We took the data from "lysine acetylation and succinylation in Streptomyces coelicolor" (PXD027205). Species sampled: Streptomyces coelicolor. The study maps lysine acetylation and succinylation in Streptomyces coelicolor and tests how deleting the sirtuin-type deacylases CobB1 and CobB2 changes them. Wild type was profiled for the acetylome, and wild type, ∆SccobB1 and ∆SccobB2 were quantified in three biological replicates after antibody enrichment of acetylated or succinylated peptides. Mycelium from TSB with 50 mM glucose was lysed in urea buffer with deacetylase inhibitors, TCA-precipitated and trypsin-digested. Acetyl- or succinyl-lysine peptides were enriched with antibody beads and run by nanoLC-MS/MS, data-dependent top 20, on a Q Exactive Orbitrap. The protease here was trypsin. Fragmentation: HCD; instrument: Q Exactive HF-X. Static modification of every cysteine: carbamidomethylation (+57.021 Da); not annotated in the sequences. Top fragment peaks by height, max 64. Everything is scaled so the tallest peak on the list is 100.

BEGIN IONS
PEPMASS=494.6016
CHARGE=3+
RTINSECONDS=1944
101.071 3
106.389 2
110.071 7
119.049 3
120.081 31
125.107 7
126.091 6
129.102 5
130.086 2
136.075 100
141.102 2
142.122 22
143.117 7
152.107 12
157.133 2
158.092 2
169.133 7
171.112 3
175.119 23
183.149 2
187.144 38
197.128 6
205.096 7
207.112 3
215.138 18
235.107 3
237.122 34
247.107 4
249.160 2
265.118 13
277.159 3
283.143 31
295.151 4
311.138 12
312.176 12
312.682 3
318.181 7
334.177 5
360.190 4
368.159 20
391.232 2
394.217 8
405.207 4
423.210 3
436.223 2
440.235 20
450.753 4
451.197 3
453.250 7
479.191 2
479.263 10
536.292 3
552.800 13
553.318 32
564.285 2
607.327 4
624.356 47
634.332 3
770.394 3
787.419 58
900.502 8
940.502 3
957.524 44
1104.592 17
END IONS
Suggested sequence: LTYFGLYALQHR - confident
Modified residues: none
Chemical formula: C71H104N18O17
Calculated monoisotopic mass: 1480.7827 Da
Precursor mass error: +0.2 ppm
Bond coverage: 10 of 11
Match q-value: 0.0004
Protein: Amidophosphoribosyltransferase (purF, Q7AKK3)
Protein positions: 60-71
Neutral mass: 1480.783 Da
Residues whose order the peaks leave open: L1-T2
Peaks accounted for: 101.071: imm. Q | 110.071: imm. H | 120.081: imm. F | 136.075: imm. Y | 143.117: int. GL-CO | 158.092: y1-NH3 | 171.112: int. GL | 175.119: y1 | 187.144: a2 | 197.128: b2-H2O | 205.096: int. FG | 207.112: int. YA-CO | 215.138: b2 | 235.107: int. YA | 237.122: int. TY-CO | 247.107: int. TY-H2O | 265.118: int. TY | 283.143: int. YF-CO | 295.151: y2-NH3 | 311.138: int. YF | 312.176: y2 | 312.682: y5 2+ | 318.181: int. FGL | 334.177: int. GLY | 360.190: b3-H2O | 368.159: int. YFG | 394.217: y6 2+ | 423.210: y3-NH3 | 440.235: y3 | 450.753: y7 2+ | 479.263: y8 2+ | 536.292: y4-NH3 | 552.800: y9 2+ | 553.318: y4 | 564.285: b5-H2O | 607.327: y5-NH3 | 624.356: y5 | 634.332: y10 2+ | 770.394: y6-NH3 | 787.419: y6 | 900.502: y7 | 940.502: y8-NH3 | 957.524: y8 | 1104.592: y9